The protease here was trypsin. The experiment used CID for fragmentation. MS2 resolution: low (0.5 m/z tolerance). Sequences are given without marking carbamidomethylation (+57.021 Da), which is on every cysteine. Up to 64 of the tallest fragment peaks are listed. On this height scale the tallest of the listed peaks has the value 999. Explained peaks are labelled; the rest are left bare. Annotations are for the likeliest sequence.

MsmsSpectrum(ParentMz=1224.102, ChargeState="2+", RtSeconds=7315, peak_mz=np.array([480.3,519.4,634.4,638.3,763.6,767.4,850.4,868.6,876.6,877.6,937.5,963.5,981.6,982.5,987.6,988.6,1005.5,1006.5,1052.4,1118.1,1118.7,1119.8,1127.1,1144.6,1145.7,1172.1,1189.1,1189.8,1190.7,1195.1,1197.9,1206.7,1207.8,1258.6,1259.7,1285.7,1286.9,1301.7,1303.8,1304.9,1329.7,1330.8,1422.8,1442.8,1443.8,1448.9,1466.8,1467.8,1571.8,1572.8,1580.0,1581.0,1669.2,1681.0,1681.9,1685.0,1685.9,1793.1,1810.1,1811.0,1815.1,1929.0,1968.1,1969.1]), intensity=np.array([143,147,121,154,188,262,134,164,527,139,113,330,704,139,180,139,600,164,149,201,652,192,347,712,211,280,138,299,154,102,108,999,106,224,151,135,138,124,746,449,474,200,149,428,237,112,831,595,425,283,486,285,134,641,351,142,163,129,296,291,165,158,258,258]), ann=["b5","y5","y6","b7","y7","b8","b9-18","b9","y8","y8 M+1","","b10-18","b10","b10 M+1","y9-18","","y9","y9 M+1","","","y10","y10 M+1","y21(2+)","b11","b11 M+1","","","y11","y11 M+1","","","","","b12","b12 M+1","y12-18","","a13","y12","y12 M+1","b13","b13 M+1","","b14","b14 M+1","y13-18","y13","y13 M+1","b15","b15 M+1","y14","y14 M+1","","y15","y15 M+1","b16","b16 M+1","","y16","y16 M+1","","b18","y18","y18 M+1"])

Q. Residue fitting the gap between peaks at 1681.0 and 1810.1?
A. Difference 129.1, in line with glutamate (E) (residue mass 129.0).

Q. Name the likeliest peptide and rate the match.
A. GHIGDSAETLYNALELEDTLGTK (confidence 99%)